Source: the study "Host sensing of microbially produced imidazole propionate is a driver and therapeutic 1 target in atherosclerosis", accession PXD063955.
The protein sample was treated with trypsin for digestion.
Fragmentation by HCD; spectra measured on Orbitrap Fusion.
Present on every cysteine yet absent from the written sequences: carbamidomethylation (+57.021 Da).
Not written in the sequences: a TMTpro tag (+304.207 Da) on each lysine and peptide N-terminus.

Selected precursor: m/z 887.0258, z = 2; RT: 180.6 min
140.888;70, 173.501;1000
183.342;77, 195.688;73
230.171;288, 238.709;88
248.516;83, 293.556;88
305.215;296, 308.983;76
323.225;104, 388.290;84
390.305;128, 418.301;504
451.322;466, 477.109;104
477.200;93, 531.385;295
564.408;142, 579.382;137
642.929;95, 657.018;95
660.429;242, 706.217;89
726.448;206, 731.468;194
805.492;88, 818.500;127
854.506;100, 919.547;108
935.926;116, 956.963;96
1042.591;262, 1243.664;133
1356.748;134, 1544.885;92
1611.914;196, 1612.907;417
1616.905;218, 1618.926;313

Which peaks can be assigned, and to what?
305.215 (whole tag), 390.305 (a1+), 418.301 (b1+), 451.322 (y1+), 531.385 (b2+), 579.382 (y2+), 660.429 (b3+), 726.448 (y3+), 731.468 (b4+), 818.500 (b5+), 854.506 (y4+), 919.547 (b6+), 1042.591 (y6+)

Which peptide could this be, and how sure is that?
LLEASTQFQK
Reliability: 99%

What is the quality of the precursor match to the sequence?
The calculated m/z equals 887.0237; accordingly, the error equals +2.3 ppm.